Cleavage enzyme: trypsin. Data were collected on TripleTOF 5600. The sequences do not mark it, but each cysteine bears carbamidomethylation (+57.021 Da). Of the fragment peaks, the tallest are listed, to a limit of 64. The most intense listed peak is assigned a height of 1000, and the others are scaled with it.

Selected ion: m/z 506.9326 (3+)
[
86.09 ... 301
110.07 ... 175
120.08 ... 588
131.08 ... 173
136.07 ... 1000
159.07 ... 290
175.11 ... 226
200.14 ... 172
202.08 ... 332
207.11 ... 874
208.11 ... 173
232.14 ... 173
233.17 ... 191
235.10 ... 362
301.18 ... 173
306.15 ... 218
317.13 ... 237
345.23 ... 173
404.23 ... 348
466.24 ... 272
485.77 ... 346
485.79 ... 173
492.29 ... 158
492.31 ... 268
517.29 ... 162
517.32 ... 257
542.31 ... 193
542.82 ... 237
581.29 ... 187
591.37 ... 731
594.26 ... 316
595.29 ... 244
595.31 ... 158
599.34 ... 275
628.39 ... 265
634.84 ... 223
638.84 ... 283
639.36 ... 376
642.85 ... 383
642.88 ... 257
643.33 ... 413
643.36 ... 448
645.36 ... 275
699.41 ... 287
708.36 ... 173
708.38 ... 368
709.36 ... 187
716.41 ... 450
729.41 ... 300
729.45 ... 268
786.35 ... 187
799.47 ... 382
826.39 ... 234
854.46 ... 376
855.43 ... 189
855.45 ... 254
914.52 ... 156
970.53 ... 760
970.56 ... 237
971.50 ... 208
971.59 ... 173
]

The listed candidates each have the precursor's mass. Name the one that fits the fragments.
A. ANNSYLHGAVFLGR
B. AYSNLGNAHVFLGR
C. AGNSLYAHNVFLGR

AYSNLGNAHVFLGR, choice B. How many b and y ions match? 4 for A, 10 for B and 5 for C.

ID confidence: secure, 99%
Peak labels: 232.14: y2, 345.23: y3, 492.29: y4, 591.37: y5, 799.47: y7, 970.53: y9, 485.77: y9++, 542.31: y10++, 642.85: y12++, 235.10: b2, 207.11: a2, 86.09: Imm-L/I, 110.07: Imm-H, 120.08: Imm-F, 136.07: Imm-Y